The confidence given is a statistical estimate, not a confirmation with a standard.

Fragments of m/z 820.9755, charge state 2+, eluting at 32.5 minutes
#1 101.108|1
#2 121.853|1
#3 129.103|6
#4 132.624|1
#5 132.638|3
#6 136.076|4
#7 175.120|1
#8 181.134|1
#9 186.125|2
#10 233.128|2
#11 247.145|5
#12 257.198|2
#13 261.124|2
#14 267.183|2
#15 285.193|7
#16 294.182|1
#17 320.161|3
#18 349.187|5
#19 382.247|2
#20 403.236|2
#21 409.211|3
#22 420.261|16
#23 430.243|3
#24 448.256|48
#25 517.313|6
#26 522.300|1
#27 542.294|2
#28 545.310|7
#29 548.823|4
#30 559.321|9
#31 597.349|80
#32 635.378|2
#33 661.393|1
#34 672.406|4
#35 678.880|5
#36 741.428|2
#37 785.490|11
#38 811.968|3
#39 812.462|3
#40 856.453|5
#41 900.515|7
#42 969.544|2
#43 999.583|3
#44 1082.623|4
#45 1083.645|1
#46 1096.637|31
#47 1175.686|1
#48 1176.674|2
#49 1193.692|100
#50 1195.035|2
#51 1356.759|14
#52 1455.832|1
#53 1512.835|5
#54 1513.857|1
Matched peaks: a1 = 101.108 | Y immonium = 136.076 | y1 = 175.120 | b2 = 186.125 | YP-CO internal = 233.128 | a3 = 257.198 | YP internal = 261.124 | b3-H2O = 267.183 | b3 = 285.193 | PPV internal = 294.182 | GVY internal = 320.161 | PPVD internal = 409.211 | a4 = 420.261 | b4-H2O = 430.243 | b4 = 448.256 | a5 = 517.313 | y5-NH3 = 542.294 | b5 = 545.310 | y10(2+) = 548.823 | y5 = 559.321 | y11(2+) = 597.349 | PPVDIL internal = 635.378 | y6 = 672.406 | y12(2+) = 678.880 | b7 = 741.428 | y7 = 785.490 | p-H2O(2+) = 811.968 | p-NH3(2+) = 812.462 | b8 = 856.453 | y8 = 900.515 | b9 = 969.544 | y9 = 999.583 | b10 = 1082.623 | y10 = 1096.637 | y11-H2O = 1175.686 | y11-NH3 = 1176.674 | y11 = 1193.692 | y12 = 1356.759 | y13 = 1455.832 | y14 = 1512.835
Assignment: KGVYPPVDILPSLSR (confident)
Mods: none
Formula: C76H125N19O21
Precursor mass error: +4.1 ppm
Bond coverage: 11 of 14
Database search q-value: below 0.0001
Protein: A-type ATP synthase subunit B (atpB, Q6LYE6)
Position in protein: 341-355
Protein's organism: Methanococcus maripaludis
Observed mass: 1639.936 Da

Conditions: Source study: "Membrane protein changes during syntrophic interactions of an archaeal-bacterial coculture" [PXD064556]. Organisms in this study: Nitratidesulfovibrio vulgaris str. Hildenborough and Methanococcus maripaludis S2. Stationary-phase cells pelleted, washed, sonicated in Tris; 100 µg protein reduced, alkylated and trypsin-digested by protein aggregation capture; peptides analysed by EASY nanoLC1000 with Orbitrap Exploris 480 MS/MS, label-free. Recorded for this sample: treatment: monoculture; material: whole cells; medium: CCMA medium, anaerobic, 37 °C; time: stationary phase. Protein cleavage by trypsin. The mass spectrometer used was Orbitrap Exploris 480, with HCD as the fragmentation method.